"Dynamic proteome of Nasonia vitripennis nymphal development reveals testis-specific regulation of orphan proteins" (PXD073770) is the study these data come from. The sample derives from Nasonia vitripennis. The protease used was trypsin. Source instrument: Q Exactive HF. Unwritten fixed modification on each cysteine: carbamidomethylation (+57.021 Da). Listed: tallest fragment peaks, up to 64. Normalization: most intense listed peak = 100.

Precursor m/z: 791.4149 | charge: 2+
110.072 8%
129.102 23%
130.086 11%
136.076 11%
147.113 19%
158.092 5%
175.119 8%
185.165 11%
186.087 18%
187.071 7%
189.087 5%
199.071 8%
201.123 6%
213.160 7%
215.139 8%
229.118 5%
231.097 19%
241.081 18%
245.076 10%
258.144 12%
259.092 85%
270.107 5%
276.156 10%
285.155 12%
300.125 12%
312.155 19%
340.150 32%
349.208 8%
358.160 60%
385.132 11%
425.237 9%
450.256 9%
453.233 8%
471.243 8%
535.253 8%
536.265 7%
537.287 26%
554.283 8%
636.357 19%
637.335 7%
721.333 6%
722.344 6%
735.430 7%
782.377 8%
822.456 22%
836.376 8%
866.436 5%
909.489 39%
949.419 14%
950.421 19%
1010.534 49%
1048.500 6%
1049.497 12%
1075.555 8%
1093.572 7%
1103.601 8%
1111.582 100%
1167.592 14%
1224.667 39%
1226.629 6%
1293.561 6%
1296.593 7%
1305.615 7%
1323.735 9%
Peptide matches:
1. EEVITTSSVVSTTTK | very high, 99%
Mods: none; Elemental formula: C66H116N16O28; Precursor mass error: +0.5 ppm
Ion assignments:
129.102	y1-H2O
130.086	y1-NH3
147.113	y1
185.165	VI-CO internal
189.087	TS internal
201.123	EV-CO internal
213.160	VI internal
215.139	IT internal
229.118	EV internal
231.097	a2
241.081	b2-H2O
259.092	b2
340.150	b3-H2O
349.208	y3
358.160	b3
450.256	y4
453.233	b4-H2O
471.243	b4
537.287	y5
554.283	b5-H2O
636.357	y6
735.430	y7
822.456	y8
909.489	y9
1010.534	y10
1093.572	y11-H2O
1111.582	y11
1224.667	y12
1323.735	y13